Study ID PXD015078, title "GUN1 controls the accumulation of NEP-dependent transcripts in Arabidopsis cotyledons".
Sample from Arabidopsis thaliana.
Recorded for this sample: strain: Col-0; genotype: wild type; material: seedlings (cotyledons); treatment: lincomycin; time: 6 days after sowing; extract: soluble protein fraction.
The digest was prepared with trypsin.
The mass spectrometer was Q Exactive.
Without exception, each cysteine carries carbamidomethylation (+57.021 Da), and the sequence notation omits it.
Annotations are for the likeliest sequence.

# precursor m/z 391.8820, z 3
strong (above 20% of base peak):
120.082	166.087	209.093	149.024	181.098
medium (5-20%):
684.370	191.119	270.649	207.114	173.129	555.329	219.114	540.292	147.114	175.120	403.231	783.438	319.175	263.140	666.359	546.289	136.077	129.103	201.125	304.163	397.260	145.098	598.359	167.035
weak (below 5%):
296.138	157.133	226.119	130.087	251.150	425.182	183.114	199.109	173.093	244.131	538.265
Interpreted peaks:
| m/z | ion |
|---|---|
| 120.082 | immonium F |
| 129.103 | y1-18 |
| 130.087 | y1-17 |
| 147.114 | y1 |
| 191.119 | a2 |
| 219.114 | b2 |
| 226.119 | internal-AAT-18 |
| 244.131 | internal-AAT |
| 296.138 | internal-SAH |
| 397.260 | y3 |
| 425.182 | internal-ESAH |
| 555.329 | y5 |
| 666.359 | y6-18 |
| 684.370 | y6 |
| 783.438 | y7 |
Candidates:
* FAATVESAHLK [99%]
Error: +4.4 ppm; Share of listed intensity explained: 42%; Bond coverage: 6 of 10; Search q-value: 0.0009